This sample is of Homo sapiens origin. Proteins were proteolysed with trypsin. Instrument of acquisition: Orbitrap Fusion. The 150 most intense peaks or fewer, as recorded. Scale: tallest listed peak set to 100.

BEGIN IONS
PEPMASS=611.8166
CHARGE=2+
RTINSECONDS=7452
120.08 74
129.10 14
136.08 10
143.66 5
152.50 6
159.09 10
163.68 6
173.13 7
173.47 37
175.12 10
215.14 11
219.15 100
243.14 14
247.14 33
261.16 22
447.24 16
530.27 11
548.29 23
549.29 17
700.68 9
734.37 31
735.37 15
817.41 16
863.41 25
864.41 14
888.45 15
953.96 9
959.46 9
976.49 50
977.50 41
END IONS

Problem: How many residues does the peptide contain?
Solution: Residue count: 9.

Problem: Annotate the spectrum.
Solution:
mz,ion
120.08,imm. F
129.10,y1-H2O
159.09,imm. W
215.14,internal LE-CO
219.15,a2
243.14,internal LE
247.14,b2
261.16,y2
447.24,y3
530.27,internal LEWT
548.29,y4
549.29,y4 13C
734.37,y5
735.37,y5 13C
863.41,y6
864.41,y6 13C
959.46,y7-NH3
976.49,y7
977.50,y7 13C

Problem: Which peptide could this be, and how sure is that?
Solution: FVLEWTWNK
Posterior probability: 99%

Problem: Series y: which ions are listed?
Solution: y2, y3, y4, y5, y6 and y7.

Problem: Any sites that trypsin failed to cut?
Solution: It has none.

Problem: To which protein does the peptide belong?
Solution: Protein ELYS (AHCTF1, Q8WYP5), residues 582 to 590.

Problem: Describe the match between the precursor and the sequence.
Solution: Error +0.3 ppm vs. calculated m/z 611.8164.